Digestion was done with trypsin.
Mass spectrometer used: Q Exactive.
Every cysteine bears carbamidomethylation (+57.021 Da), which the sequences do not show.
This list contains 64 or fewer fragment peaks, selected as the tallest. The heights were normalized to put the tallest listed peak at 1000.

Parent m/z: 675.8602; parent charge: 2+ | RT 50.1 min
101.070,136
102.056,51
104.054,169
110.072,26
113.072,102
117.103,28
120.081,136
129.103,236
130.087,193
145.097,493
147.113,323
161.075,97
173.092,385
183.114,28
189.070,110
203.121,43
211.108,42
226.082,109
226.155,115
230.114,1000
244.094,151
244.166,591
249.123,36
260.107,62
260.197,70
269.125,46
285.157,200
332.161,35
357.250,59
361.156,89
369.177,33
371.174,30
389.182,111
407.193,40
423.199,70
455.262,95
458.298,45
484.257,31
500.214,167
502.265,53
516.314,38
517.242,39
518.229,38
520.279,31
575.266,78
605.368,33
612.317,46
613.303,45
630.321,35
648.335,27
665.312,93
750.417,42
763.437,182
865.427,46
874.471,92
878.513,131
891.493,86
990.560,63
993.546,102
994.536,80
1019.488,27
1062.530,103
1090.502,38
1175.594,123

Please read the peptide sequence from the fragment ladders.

Converting the precursor at m/z 675.8602 (2+) to neutral mass gives 1349.706 Da.

y ions read from the C-terminal end; the starting point is water plus a proton (19.018):
y1 147.113: +128.095 = K
y2 244.166: +97.053 = P
y3 357.250: +113.084 = L/I
y4 458.298: +101.048 = T
y5 605.368: +147.070 = F
y7 763.437: +158.069 = maybe A + S, or G + T; order not shown
y8 891.493: +128.056 = Q
y9 990.560: +99.067 = V
Delta (MH+ - last y): 360.15 = a gap of unknown composition

b series read N-terminus first; origin at a proton (1.007):
b2 173.092: +172.085 = maybe A + T; order not shown
b3 230.114: +57.022 = G
b4 361.156: +131.042 = M

So far the sequence reads [gap 172.085]GMVQ[gap 158.069]FTLPK, with masses in place of the unread parts. Each L may be isoleucine.

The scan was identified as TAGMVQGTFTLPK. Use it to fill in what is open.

172.085: TA, 172.085 by calculation
158.069: GT, 158.069 by calculation
The whole peptide comes to 1349.701 Da, against 1349.706 measured.

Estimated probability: 99%
Peaks accounted for: 230.11 b3, 244.17 y2, 145.10 a2, 173.09 b2, 147.11 y1, 129.10 y1-H2O, 285.16 VQG internal, 130.09 y1-NH3, 763.44 y7, 104.05 imm(M), 101.07 imm(Q), 120.08 imm(F), 226.16 y2-H2O, 189.07 GM internal, 161.08 GM-CO internal, 874.47 y8-NH3, 361.16 b4, 891.49 y8, 990.56 y9, 260.11 AGM internal, 357.25 y3, 458.30 y4, 407.19 GTFT internal, 249.12 TF internal, 605.37 y5